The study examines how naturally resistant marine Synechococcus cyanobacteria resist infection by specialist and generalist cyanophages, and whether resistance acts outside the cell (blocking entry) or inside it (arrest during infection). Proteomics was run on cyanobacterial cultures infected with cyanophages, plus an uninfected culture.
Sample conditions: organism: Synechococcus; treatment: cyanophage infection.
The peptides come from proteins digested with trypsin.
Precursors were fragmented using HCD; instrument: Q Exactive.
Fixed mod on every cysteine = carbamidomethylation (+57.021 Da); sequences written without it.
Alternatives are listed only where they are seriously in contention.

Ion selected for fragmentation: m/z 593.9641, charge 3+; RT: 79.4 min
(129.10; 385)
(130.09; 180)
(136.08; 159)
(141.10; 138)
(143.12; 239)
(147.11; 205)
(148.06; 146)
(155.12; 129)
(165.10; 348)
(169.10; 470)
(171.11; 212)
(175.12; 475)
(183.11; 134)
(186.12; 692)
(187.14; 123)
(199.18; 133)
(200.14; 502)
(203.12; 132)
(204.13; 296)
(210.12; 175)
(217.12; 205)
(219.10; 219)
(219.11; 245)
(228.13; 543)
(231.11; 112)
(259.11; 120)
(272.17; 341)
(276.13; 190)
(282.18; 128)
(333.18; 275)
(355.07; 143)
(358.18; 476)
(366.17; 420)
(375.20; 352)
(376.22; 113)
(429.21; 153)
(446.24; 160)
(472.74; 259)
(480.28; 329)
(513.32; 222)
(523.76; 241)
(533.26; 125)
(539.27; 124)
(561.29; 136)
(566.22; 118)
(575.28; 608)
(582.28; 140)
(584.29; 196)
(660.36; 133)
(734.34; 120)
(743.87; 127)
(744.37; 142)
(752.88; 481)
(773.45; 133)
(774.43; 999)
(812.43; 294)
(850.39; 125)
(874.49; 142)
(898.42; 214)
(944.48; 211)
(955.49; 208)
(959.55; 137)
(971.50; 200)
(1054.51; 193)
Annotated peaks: 147.11 -> y1+ | 333.18 -> y3+ | 561.29 -> y5+ | 660.36 -> y6+ | 773.45 -> y7+ | 874.49 -> y8+ | 276.13 -> b2+ | 752.88 -> b15++ | 129.10 -> y1-H2O+ | 130.09 -> y1-NH3+ | 744.37 -> y15-NH3++ | 259.11 -> b2-NH3+ | 743.87 -> b15-H2O++
Best candidate: FQGGHNAGHTLVIDGEK
Reliability: highly likely, 90%
Runners-up: none
Modified residues: none | Elemental formula: C77H118N24O25 | Monoisotopic mass: 1778.8700 Da | Share of listed intensity explained: 17% | Cleavages seen: 8 of 16 | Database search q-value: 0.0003 | Residues whose order the peaks leave open: F1-Q2, G3-H9, I13-D14